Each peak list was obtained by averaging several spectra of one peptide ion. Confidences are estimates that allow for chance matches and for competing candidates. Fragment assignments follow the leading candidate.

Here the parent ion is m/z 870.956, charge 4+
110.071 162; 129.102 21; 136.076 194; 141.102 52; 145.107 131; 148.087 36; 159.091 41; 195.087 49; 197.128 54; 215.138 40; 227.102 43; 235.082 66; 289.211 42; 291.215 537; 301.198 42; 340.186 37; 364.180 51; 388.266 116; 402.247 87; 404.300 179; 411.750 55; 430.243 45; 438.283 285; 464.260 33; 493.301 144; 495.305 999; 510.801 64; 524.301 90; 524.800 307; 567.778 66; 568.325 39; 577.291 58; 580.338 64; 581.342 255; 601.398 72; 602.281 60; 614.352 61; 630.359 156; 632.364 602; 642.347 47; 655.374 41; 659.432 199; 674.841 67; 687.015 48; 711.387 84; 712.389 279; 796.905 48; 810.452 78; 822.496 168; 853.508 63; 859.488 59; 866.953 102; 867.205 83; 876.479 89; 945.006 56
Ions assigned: 291.215: y1 +K[iTRAQ4plex] | 438.283: y2 +F | 495.305: y3 +G | 632.364: y4 +H | 859.488: y6 +NI | 567.778: y8++ +C[Carbamidomethyl]D | 674.841: y10++ +TL | 796.905: y12++ +ML | 577.291: y13+++ +H | 659.432: b3 +[iTRAQ4plex]-ELK[iTRAQ4plex] | 822.496: b4 +Y | 411.750: b4++ | 524.800: b6++ +PE | 581.342: b7++ +L | 712.389: b9++ +FD | 876.479: b12++ +LTN | 945.006: b13++ +H | 614.352: y4-H2O | 810.452: b11-H2O++ | 195.087: internal HG | 197.128: internal LT-H2O | 215.138: internal LT | 227.102: internal PE | 340.186: internal PEL | 602.281: internal PELFD | 110.071: imm(H) | 136.076: imm(Y) | 145.107: cleaved tag
Proposed sequence: [iTRAQ4plex]-ELK[iTRAQ4plex]YPELFDLTNHMLTLC[Carbamidomethyl]DNIHGFK[iTRAQ4plex] - 99%
Theoretical neutral mass: 3479.7947 Da
Bonds covered: 14 of 24
From protein: Merozoite surface protein 1 (MSP1, Q8I0U8)
Location: 156-180
Residues whose order the peaks leave open: E1-K3, P5-E6, F8-D9, L10-N12, M14-L15, T16-L17, C18-D19, N20-I21

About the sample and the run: This one is from Plasmodium falciparum. The technique used to fragment the peptides was HCD.